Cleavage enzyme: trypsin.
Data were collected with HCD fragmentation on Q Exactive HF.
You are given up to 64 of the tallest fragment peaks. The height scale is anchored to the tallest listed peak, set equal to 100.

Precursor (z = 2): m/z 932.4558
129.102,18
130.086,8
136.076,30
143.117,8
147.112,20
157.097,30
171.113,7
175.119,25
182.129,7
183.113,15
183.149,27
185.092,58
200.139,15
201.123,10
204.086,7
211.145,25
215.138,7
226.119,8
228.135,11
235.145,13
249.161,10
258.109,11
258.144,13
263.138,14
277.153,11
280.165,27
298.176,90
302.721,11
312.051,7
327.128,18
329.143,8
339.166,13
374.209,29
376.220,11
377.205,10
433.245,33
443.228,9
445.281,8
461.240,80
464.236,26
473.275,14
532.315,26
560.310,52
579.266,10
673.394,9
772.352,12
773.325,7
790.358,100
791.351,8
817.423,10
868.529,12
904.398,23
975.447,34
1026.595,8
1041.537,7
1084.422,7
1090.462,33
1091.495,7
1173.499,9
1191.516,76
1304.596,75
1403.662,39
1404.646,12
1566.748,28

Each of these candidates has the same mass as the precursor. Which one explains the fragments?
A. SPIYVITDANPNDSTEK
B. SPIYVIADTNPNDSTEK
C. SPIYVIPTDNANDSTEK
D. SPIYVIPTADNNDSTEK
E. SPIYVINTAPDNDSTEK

Option A. Matched b and y ions per candidate: 17 for A, 15 for B, 13 for C, 13 for D and 13 for E.

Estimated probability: 99%
Peak labels: y7 at 790.358, b3 at 298.176, b4 at 461.240, y11 at 1191.516, y12 at 1304.596, b2 at 185.092, b5 at 560.310, y13 at 1403.662, y9 at 975.447, a4 at 433.245, y10 at 1090.462, Y immonium at 136.076, a2 at 157.097, internal PIY at 374.209, y14 at 1566.748, internal PI-CO at 183.149, b3-H2O at 280.165, a5 at 532.315, y4 at 464.236, internal PI at 211.145, y8 at 904.398, y1 at 147.112, internal PND at 327.128, y1-H2O at 129.102, internal YV at 263.138, internal PIYV at 473.275, internal YV-CO at 235.145, y2-H2O at 258.144, y7-H2O at 772.352, internal IY at 277.153, y3 at 377.205, internal IY-CO at 249.161, y5 at 579.266, y11-H2O at 1173.499, b6 at 673.394, b4-H2O at 443.228, y1-NH3 at 130.086, y7-NH3 at 773.325, internal IT at 215.138